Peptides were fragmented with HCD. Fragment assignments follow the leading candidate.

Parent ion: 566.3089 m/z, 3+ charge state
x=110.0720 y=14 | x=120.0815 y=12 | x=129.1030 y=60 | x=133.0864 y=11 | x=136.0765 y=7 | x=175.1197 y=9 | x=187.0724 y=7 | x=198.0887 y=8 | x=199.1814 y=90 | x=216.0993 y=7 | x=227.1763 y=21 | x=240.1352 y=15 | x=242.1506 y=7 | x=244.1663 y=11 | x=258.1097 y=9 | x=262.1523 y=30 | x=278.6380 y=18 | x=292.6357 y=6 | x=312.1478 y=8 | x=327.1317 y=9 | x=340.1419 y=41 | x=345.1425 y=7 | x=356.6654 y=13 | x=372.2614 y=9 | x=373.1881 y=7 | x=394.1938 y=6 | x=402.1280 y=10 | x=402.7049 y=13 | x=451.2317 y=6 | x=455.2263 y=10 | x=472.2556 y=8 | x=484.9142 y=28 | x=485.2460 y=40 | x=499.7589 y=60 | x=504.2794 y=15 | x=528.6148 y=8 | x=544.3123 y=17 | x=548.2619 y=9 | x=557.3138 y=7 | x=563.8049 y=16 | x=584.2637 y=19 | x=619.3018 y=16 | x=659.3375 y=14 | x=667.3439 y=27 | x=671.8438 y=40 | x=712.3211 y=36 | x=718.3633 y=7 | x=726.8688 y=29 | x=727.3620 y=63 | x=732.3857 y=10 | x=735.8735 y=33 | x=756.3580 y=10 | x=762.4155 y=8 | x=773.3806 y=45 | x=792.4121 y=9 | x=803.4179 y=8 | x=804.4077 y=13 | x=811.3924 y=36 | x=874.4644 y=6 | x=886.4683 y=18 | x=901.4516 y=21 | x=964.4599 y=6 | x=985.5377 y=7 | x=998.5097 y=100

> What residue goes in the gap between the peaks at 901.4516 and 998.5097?
Delta = 97.0581; match: proline (P) (residue mass 97.0528).

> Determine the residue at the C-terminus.
Arginine, symbol R.

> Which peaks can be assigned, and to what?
{"175.1197": "y1", "262.1523": "y2", "504.2794": "y4", "667.3439": "y5", "804.4077": "y6", "402.7049": "y6^2+", "901.4516": "y7", "451.2317": "y7^2+", "998.5097": "y8", "499.7589": "y8^2+", "563.8049": "y9^2+", "671.8438": "y11^2+", "735.8735": "y12^2+", "792.4121": "y13^2+", "528.6148": "y13^3+", "227.1763": "b2", "373.1881": "y3-H2O", "394.1938": "y6-NH3^2+", "726.8688": "y12-H2O^2+", "727.3620": "y12-NH3^2+", "199.1814": "a2", "198.0887": "internal QS-H2O", "216.0993": "internal QS", "242.1506": "internal IQ", "327.1317": "internal QSE-H2O", "345.1425": "internal QSE", "110.0720": "immonium H", "136.0765": "immonium Y"}

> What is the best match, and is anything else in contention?
IIQSEKPPHYLESR 99%